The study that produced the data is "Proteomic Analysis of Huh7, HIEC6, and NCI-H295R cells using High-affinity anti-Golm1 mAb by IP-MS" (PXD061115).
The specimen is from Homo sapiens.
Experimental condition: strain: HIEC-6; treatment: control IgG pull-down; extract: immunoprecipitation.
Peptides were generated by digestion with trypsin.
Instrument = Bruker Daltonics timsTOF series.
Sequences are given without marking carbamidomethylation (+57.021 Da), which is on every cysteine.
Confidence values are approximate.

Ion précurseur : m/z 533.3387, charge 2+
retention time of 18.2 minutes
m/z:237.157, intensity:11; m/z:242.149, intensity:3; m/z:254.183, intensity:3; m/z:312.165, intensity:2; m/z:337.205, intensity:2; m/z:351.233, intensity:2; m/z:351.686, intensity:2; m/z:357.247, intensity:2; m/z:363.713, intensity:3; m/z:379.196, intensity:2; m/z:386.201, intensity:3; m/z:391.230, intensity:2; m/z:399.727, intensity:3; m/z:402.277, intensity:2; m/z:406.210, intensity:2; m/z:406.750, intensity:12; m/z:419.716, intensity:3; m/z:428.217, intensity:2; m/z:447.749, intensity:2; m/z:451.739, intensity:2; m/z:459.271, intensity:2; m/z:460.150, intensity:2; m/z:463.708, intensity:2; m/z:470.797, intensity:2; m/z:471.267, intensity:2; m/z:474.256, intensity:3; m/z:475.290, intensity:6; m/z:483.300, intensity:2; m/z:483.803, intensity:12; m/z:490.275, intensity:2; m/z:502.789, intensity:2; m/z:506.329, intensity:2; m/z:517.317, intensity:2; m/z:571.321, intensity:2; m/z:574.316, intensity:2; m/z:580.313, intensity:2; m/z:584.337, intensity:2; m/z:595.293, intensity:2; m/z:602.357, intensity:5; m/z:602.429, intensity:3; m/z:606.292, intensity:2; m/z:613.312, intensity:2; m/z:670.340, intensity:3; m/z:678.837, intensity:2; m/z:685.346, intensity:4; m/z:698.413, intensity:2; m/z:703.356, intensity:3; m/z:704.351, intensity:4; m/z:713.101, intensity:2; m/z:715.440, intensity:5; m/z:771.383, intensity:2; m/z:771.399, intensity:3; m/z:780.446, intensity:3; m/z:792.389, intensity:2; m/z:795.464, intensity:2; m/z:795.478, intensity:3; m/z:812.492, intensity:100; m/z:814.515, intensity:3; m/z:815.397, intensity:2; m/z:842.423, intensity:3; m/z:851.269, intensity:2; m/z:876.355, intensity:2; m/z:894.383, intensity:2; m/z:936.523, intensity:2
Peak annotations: 602.357 y5; 715.440 y6 +L; 812.492 y7 +P; 406.750 y7^2+; 470.797 y8^2+ +K; 254.183 b2 +[Delta:H(2)C(2)]-VK; 351.233 b3 +P; 471.267 y4-18; 698.413 y6-17; 795.464 y7-17; 237.157 b2-17; 242.149 LQ internal
Proposed peptide: [Delta:H(2)C(2)]-VKPLLQVSR, medium, 65%